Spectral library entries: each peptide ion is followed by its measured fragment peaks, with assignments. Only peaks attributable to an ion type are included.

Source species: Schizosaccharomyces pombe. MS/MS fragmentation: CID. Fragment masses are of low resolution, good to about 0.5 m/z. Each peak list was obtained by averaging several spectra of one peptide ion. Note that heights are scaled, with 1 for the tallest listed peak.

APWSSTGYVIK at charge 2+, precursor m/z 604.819
m/z 355.0 (0.11) b3
m/z 359.1 (0.12) y3
m/z 442.3 (0.11) b4
m/z 520.9 (0.31) y9^2+
m/z 522.3 (0.08) y4
m/z 529.3 (0.07) b5
m/z 560.5 (0.17) y10-18^2+
m/z 569.4 (0.86) y10^2+
m/z 595.6 (1.00) precursor-18^2+
m/z 680.5 (0.21) y6
m/z 767.4 (0.51) y7
m/z 768.4 (0.13) y7 13C
m/z 854.4 (0.75) y8
m/z 855.4 (0.16) y8 13C
m/z 949.5 (0.08) b9
m/z 1040.4 (0.59) y9
m/z 1041.6 (0.24) y9 13C
m/z 1062.3 (0.14) b10
Confidence: 99%

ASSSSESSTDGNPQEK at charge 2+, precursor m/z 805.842
m/z 501.2 (1.00) y4
m/z 502.3 (0.13) y4 13C
m/z 531.3 (0.06) b6-18
m/z 549.2 (0.05) b6
m/z 615.3 (0.08) y5
m/z 672.3 (0.32) y6
m/z 673.2 (0.06) y6 13C
m/z 683.3 (0.04) y13^2+
m/z 705.3 (0.05) b8-18
m/z 769.4 (0.04) y7-18
m/z 770.3 (0.11) y7-17 or y15^2+
m/z 787.2 (0.25) y7
m/z 796.7 (0.11) precursor-18^2+
m/z 870.3 (0.04) y8-18
m/z 888.4 (0.23) y8
m/z 889.4 (0.08) y8 13C
m/z 939.3 (0.14) b10
m/z 975.5 (0.26) y9
m/z 976.4 (0.07) y9 13C
m/z 1044.4 (0.07) y10-18
m/z 1062.4 (0.50) y10
m/z 1063.4 (0.13) y10 13C
m/z 1092.4 (0.16) b12-18
m/z 1110.4 (0.48) b12
m/z 1111.4 (0.12) b12 13C
m/z 1191.5 (0.10) y11
m/z 1192.3 (0.04) y11 13C
m/z 1318.4 (0.04) b14-17
m/z 1464.5 (0.09) b15
m/z 1465.5 (0.05) b15 13C
Confidence: 99%

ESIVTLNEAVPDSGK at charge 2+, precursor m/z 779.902
m/z 291.1 (0.08) y3
m/z 485.3 (0.07) y5-18
m/z 503.2 (1.00) y5
m/z 504.3 (0.12) y5 13C
m/z 512.2 (0.03) b5-18
m/z 602.3 (0.15) y6
m/z 603.3 (0.02) y6 13C
m/z 625.5 (0.04) b6-18
m/z 643.4 (0.03) b6
m/z 673.3 (0.12) y7
m/z 740.4 (0.04) b7-17
m/z 802.5 (0.05) y8
m/z 868.6 (0.05) b8-18
m/z 886.6 (0.04) b8
m/z 916.5 (0.22) y9
m/z 917.5 (0.06) y9 13C
m/z 939.6 (0.10) b9-18
m/z 957.5 (0.07) b9
m/z 958.5 (0.04) b9 13C
m/z 1029.6 (0.08) y10
m/z 1030.7 (0.03) y10 13C
m/z 1038.4 (0.27) b10-18
m/z 1056.6 (0.33) b10
m/z 1057.4 (0.18) b10 13C
m/z 1130.6 (0.21) y11
m/z 1229.5 (0.07) y12
m/z 1230.5 (0.03) y12 13C
Confidence: 99%